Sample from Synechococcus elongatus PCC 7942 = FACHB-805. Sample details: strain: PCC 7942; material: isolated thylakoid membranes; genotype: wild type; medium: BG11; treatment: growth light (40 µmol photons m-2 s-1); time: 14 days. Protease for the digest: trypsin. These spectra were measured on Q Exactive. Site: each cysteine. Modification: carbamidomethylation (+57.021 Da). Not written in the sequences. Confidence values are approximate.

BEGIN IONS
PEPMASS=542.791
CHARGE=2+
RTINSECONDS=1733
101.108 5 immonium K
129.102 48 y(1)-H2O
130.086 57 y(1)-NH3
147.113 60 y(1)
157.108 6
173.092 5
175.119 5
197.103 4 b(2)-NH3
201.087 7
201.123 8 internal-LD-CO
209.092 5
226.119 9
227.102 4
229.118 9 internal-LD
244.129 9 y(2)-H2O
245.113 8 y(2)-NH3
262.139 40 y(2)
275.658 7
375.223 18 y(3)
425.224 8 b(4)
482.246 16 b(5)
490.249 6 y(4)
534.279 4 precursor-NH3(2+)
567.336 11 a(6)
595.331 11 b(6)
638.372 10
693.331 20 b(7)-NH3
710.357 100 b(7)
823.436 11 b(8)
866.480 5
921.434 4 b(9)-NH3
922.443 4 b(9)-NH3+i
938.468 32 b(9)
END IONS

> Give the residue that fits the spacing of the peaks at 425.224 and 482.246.
Gap 57.022: glycine (G), residue mass 57.021.

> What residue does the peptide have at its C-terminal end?
K, that is, lysine.

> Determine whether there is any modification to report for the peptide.
No.

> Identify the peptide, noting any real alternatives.
RGPNGLDLDK 99%

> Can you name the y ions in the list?
y1, y2, y3 and y4.

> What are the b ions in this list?
b4, b5, b6, b7, b8 and b9.

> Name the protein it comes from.
Photosystem II CP43 reaction center protein (psbC, P11004), residues 358 to 367; the same sequence is also encoded elsewhere (other genes: 1).

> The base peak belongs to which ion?
The ion b(7) gives the peak at m/z 710.357; it corresponds to the first 7 residues (RGPNGLD), charge 1+.